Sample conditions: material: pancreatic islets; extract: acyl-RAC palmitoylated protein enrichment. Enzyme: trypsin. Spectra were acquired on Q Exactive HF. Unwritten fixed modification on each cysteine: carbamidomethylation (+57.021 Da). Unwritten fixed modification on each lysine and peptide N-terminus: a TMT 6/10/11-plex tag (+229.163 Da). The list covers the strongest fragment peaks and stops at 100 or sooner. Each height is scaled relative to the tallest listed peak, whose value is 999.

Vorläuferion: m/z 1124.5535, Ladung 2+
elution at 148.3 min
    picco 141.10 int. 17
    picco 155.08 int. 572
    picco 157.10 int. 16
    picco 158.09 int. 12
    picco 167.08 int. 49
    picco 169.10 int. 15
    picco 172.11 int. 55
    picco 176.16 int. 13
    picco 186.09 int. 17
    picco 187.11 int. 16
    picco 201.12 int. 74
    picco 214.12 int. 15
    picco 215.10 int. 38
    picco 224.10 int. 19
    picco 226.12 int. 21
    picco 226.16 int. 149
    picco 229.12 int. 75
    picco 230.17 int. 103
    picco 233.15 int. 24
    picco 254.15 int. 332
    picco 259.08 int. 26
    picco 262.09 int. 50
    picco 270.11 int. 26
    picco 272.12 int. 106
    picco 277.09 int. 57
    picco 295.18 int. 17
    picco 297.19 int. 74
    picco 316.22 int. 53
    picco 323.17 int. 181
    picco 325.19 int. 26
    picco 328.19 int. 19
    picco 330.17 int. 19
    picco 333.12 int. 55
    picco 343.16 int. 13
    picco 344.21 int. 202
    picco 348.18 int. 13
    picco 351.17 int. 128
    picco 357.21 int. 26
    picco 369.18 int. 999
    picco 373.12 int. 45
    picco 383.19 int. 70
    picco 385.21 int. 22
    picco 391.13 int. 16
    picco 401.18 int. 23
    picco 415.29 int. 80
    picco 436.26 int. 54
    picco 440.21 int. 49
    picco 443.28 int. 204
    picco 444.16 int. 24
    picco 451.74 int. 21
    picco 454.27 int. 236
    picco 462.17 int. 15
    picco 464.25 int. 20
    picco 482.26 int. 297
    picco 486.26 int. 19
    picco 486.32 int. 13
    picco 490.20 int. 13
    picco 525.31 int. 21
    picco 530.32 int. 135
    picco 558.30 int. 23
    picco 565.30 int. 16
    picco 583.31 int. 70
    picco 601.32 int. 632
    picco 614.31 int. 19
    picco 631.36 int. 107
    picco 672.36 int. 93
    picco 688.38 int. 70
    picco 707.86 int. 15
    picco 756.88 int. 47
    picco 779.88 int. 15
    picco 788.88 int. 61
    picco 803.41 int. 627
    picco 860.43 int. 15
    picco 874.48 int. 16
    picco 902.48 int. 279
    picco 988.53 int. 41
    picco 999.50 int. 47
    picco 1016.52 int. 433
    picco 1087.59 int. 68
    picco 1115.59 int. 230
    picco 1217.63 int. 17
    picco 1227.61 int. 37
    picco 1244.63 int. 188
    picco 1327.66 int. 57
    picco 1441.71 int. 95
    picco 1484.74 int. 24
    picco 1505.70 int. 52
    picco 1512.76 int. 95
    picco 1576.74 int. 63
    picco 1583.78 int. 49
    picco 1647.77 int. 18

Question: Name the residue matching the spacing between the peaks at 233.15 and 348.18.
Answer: A residue mass of 115.03, that of aspartate (D), matches the observed gap of 115.03.

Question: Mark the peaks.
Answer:
  233.15 y_2 +LT
  348.18 y_3 +D
  601.32 y_6 +PGV
  672.36 y_7 +A
  344.21 b_1 +N
  443.28 b_2 +V
  530.32 b_3 +S
  631.36 b_4 +T
  688.38 b_5 +G
  803.41 b_6 +D
  902.48 b_7 +V
  1016.52 b_8 +N
  1115.59 b_9 +V
  1244.63 b_10 +E
  1505.70 b_12 +M[Oxidation]N
  1576.74 b_13 +A
  1647.77 b_14 +A
  330.17 y_3-H2O
  486.26 y_5-H2O
  583.31 y_6-H2O
  999.50 b_8-NH3
  1227.61 b_10-NH3
  1441.71 b_12-CH4SO
  1583.78 b_14-CH4SO
  316.22 a_1
  415.29 a_2
  874.48 a_7
  988.53 a_8
  1087.59 a_9
  141.10 int. AP-CO
  155.08 int. PG
  157.10 int. GV
  158.09 int. NA-CO
  169.10 int. AP
  186.09 int. NA
  187.11 int. VS
  201.12 int. VE-CO
  214.12 int. VN
  215.10 int. DV
  226.12 int. APG
  229.12 int. VE
  254.15 int. PGV
  259.08 int. EM[Oxidation]-H2O
  262.09 int. M[Oxidation]N
  272.12 int. GDV
  277.09 int. EM[Oxidation]
  325.19 int. APGV
  328.19 int. VDL
  333.12 int. M[Oxidation]NA
  343.16 int. NVE
  369.18 int. PGVD
  373.12 int. EM[Oxidation]N-H2O
  385.21 int. GVDL
  391.13 int. EM[Oxidation]N
  462.17 int. EM[Oxidation]NA
  482.26 int. PGVDL
  490.20 int. NVEM[Oxidation]
  230.17 intact tag

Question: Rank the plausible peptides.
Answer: NVSTGDVNVEM[Oxidation]NAAPGVDLT
Certainty: 99%

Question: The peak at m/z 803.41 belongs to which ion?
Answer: For m/z 803.41, the assignment is b_6: the first 6 residues (NVSTGD), charge 1+.

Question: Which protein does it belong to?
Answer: Keratin, type I cytoskeletal 10 (Krt10, P02535), residues 294 to 313; it is shared, with other genes numbering 1.

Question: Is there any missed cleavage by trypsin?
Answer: No site was missed.